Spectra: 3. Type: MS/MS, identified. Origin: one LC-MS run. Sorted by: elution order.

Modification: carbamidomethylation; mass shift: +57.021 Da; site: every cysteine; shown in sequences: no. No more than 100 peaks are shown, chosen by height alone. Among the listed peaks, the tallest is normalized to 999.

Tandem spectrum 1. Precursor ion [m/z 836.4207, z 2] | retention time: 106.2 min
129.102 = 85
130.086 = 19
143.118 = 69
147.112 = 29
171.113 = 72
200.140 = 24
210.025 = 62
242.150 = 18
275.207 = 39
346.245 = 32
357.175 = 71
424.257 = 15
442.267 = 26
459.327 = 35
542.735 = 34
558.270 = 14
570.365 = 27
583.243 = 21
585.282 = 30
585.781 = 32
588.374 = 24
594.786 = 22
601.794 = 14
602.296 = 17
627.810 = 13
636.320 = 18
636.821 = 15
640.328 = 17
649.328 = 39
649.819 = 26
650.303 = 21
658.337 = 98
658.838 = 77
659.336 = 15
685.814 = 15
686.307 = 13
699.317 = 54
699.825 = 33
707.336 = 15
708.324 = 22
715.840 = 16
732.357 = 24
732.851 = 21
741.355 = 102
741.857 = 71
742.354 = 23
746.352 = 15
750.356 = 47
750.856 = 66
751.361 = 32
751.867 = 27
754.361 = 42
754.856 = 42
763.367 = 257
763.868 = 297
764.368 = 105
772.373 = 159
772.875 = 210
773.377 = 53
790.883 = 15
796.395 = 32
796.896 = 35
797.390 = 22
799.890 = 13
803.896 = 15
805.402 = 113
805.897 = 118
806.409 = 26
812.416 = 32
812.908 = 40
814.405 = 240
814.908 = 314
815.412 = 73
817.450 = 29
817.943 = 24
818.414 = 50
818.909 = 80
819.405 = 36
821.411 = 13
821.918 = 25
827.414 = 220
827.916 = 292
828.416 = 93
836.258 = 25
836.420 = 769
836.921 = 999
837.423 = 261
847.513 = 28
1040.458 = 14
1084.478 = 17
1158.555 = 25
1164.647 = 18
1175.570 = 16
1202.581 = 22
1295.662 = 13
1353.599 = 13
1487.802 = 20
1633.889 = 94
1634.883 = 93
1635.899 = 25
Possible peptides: {"GLADISTEMKELAKK plus a calcium ion in place of two protons (+37.947 Da), site not determined": "90%"}
Neutral mass: 1670.827 Da
Fragment ions: 129.102: y1-H2O, 130.086: y1-NH3, 143.118: a2, 147.112: y1, 171.113: b2, 242.150: b3, 275.207: y2, 346.245: y3, 357.175: b4, 424.257: y7^2, 442.267: internal KELA, 459.327: y4, 542.735: b10^2, 558.270: y9^2, 570.365: y5-H2O, 588.374: y5, 601.794: y10^2, 602.296: y10^2+i, 640.328: b7-H2O, 649.328: y11-H2O^2, 649.819: y11-NH3^2, 658.337: b7, 659.336: b7+i, 699.317: b13^2, 699.825: b13^2+i, 707.336: y12-NH3^2, 715.840: y12^2, 754.361: b14-H2O^2, 754.856: b14-NH3^2, 763.367: b14^2, 763.868: b14^2+i, 764.368: b14^2+2i, 827.414: p-H2O^2, 827.916: p-NH3^2, 828.416: p-NH3^2+i, 836.420: p^2, 836.921: p^2+i, 837.423: p^2+2i, 847.513: y7, 1084.478: b10, 1202.581: y10

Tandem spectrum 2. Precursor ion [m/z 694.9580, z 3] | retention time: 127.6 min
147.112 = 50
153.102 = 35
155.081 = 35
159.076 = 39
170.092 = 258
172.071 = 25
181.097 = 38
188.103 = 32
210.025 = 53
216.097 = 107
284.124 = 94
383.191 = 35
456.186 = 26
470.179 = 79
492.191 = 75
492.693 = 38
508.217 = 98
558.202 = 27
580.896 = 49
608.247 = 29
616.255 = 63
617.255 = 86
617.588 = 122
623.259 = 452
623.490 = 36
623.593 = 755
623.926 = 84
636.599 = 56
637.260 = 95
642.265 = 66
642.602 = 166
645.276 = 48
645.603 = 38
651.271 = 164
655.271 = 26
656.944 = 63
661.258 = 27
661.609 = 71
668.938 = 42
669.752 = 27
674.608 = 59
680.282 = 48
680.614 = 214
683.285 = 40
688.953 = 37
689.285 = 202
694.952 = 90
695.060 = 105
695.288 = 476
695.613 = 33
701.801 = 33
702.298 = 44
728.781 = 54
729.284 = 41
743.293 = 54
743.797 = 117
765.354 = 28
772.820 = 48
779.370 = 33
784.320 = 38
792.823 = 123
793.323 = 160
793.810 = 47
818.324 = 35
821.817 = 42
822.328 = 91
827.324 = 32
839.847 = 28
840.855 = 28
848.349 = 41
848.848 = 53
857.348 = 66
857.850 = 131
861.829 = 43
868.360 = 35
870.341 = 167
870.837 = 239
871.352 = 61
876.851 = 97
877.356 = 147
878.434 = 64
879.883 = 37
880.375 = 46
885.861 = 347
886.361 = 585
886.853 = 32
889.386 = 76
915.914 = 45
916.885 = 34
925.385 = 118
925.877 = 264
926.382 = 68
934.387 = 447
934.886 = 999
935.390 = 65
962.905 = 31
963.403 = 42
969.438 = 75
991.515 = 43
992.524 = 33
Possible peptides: {"GGTPGEVFAEMFGKEGGCSK and a calcium ion in place of two protons (+37.947 Da), position not fixed by the fragments": "90%"}
Neutral mass: 2081.852 Da
Fragment ions: 147.112: y1, 188.103: a3, 216.097: b3, 284.124: internal PGE, 383.191: internal PGEV, 508.217: y5, 623.259: y17^3, 623.593: y17^3+i, 623.926: y17^3+2i, 637.260: y6, 656.944: y18^3, 669.752: y12^2, 688.953: p-H2O^3, 689.285: p-NH3^3, 694.952: p^3, 743.293: y13^2, 765.354: y7, 784.320: y14-NH3^2, 792.823: y14^2, 793.323: y14^2+i, 848.349: y15-H2O^2, 848.848: y15-H2O^2+i, 857.348: y15^2, 857.850: y15^2+i, 876.851: y16-H2O^2, 877.356: y16-H2O^2+i, 885.861: y16^2, 886.361: y16^2+i, 925.385: y17-H2O^2, 925.877: y17-NH3^2, 926.382: y17-NH3^2+i, 934.387: y17^2, 969.438: y9

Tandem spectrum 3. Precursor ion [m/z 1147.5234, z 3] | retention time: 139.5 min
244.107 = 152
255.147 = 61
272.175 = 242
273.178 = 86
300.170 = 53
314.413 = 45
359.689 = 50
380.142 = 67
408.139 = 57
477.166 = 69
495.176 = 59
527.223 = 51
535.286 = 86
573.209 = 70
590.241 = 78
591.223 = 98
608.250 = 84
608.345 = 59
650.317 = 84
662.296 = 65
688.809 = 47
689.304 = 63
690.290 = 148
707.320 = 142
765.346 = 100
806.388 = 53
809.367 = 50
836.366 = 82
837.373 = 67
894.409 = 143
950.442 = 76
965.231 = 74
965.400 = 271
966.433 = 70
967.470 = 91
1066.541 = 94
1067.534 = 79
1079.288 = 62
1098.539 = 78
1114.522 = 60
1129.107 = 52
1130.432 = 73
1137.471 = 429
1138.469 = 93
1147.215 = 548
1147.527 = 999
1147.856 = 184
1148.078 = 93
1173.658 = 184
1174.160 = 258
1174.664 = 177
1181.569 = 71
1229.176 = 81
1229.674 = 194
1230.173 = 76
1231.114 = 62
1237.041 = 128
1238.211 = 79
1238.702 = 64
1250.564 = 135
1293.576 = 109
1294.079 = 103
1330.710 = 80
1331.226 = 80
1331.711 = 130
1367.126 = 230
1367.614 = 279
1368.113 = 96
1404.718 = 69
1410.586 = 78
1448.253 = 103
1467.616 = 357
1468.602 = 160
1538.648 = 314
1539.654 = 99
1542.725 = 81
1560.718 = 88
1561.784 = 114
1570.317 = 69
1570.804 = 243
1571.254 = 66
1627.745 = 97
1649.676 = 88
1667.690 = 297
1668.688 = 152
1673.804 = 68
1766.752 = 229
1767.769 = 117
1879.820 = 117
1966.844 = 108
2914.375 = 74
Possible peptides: {"WGYSNVFLVDYESLVEAGCIGDAEDDEKMK isolated at M+1": "98%"}
Cleavages seen: 19 of 29
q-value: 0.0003
Neutral mass: 3439.548 Da (M+1 peak)
Order not fixed by the main ion series: W1-G2, Y3-N5, Y11-E12, G21-E24, E27-K30
Fragment ions: 244.107: b2, 408.139: internal DYE, 495.176: internal DYES, 535.286: y4, 590.241: b5-H2O, 591.223: b5-NH3, 608.250: b5, 650.317: y5, 689.304: b6-H2O, 690.290: b6-NH3, 707.320: b6, 765.346: y6, 836.366: b7-H2O, 837.373: b7-H2O+i, 950.442: b8-NH3, 967.470: b8, 1066.541: b9, 1137.471: y10, 1138.469: y10+i, 1181.569: b10, 1237.041: y22^2, 1250.564: y11, 1293.576: y23^2, 1294.079: y23^2+i, 1367.126: y24^2, 1410.586: y12, 1467.616: y13, 1538.648: y14, 1539.654: y14+i, 1560.718: b13, 1649.676: y15-H2O, 1667.690: y15, 1668.688: y15+i, 1673.804: b14, 1766.752: y16, 1767.769: y16+i, 1879.820: y17, 1966.844: y18

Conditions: The study's record names Leishmania tarentolae and Trypanosoma cruzi cruzi. The digestion used trypsin. Run on Q Exactive.